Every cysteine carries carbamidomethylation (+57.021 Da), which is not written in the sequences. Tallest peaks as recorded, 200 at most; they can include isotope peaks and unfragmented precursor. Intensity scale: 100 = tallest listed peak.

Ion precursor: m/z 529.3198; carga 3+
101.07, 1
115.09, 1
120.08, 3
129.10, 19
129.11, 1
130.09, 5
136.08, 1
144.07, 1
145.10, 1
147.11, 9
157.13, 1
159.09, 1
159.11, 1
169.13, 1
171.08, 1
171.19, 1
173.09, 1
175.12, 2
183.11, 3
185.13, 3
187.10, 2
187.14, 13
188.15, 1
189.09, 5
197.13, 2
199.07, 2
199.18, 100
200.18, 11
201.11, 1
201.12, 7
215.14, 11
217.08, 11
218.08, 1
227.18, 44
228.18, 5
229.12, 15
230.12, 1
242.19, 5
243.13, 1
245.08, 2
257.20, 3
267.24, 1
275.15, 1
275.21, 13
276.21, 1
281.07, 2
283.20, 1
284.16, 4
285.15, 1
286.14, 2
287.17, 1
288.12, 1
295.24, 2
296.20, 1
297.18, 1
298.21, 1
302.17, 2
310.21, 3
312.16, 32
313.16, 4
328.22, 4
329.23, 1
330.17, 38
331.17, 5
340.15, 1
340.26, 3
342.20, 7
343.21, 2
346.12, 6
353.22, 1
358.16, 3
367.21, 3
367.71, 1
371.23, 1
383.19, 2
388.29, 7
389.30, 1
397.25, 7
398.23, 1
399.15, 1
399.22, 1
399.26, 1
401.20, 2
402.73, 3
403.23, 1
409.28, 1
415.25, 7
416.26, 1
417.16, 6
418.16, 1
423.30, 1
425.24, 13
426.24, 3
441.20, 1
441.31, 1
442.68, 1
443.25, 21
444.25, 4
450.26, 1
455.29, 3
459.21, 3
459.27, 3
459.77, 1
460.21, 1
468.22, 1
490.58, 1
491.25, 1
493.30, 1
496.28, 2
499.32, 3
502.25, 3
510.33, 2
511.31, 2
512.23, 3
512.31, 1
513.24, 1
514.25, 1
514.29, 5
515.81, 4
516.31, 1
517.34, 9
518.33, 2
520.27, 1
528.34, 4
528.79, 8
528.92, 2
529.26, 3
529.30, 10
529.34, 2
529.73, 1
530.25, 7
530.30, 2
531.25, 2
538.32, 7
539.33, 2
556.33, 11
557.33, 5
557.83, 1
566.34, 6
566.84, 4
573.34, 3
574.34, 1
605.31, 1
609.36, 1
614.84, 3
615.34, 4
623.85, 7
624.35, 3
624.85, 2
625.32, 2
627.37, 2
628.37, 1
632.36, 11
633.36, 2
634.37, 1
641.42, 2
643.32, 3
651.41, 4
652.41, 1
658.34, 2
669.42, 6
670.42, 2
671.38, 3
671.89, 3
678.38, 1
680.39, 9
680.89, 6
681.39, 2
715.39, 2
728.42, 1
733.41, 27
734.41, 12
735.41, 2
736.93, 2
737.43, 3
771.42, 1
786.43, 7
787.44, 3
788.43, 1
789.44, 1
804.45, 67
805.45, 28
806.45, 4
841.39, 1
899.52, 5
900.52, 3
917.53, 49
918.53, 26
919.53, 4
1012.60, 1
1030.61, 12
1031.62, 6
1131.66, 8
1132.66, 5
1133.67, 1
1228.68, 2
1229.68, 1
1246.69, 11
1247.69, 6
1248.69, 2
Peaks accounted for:
199.18 a2
804.45 y7
917.53 y8
227.18 b2
330.17 internal-LDT
312.16 internal-LDT-H2O
805.45 y7 M+1
733.41 y6
918.53 y8 M+1
443.25 internal-LLDT
129.10 y1-H2O
229.12 internal-LD
275.21 y2
187.14 internal-TL-CO
734.41 y6 M+1
1030.61 y9
632.36 y5
217.08 internal-DT
556.33 b5
215.14 internal-TL
200.18 a2 M+1
1246.69 y11
517.34 y4
680.39 y12++
147.11 y1
1131.66 y10
388.29 y3
342.20 internal-LLD
201.12 internal-LD-CO
623.85 y11++
538.32 b5-H2O
786.43 y7-H2O
1247.69 y11 M+1
417.16 internal-ATDE
669.42 b6
566.34 y10++
680.89 y12++ M+1
1031.62 y9 M+1
346.12 internal-TDE
331.17 internal-LDT M+1
899.52 y8-H2O
228.18 b2 M+1
130.09 y1-NH3
1132.66 y10 M+1
557.33 b5 M+1
189.09 internal-DT-CO
242.19 internal-LK
919.53 y8 M+2
328.22 internal-TLL
313.16 internal-LDT-H2O M+1
615.34 y5-NH3
651.41 b6-H2O
806.45 y7 M+2
515.81 y9++
566.84 y10++ M+1
444.25 internal-LLDT M+1
528.34 a5
459.27 y8++
624.35 y11++ M+1
455.29 b4
614.84 y11-H2O++
367.21 y6++
358.16 internal-DEL
737.43 y13++ M+1
459.21 internal-TDEL
310.21 internal-TLL-H2O
185.13 internal-LA
499.32 y4-H2O
787.44 y7-H2O M+1
402.73 y7++
257.20 y2-H2O
671.38 y12-H2O++
671.89 y12-H2O++ M+1
340.26 b3
900.52 y8-H2O M+1
245.08 internal-DE
735.41 y6 M+2
633.36 y5 M+1
539.33 b5-H2O M+1
736.93 y13++
199.07 internal-DT-H2O
1228.68 y11-H2O
641.42 a6
401.20 internal-LATD
715.39 y6-H2O
670.42 b6 M+1
518.33 y4 M+1
343.21 internal-LLD M+1
624.85 y11++ M+2
681.39 y12++ M+2
1248.69 y11 M+2
197.13 internal-TL-H2O
157.13 internal-LA-CO
145.10 internal-AT-CO
353.22 internal-ELK-H2O
516.31 y9++ M+1
298.21 internal-LLA
243.13 internal-EL
367.71 y6++ M+1
1229.68 y11-H2O M+1
173.09 internal-AT
371.23 internal-ELK
389.30 y3 M+1
459.77 y8++ M+1
399.26 internal-TLLA
230.12 internal-LD M+1
450.26 y8-H2O++
728.42 y13-NH3++
460.21 internal-TDEL M+1
652.41 b6-H2O M+1
403.23 y7++ M+1
1133.67 y10 M+2
188.15 internal-TL-CO M+1
218.08 internal-DT M+1
340.15 internal-DEL-H2O
1012.60 y9-H2O
329.23 internal-TLL M+1
288.12 internal-ATD
418.16 internal-ATDE M+1
276.21 y2 M+1
634.37 y5 M+2
Leading candidate: LLLDTLLATDELKK (confidence 0.99)
Mods: none | Error: +2.4 ppm | Share of listed intensity explained: 85% | Bond coverage: 13 of 13 | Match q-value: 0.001 | Precursor neutral mass: 1584.938 Da

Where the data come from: Protease used: trypsin. Mass spectrometer used: Q Exactive HF.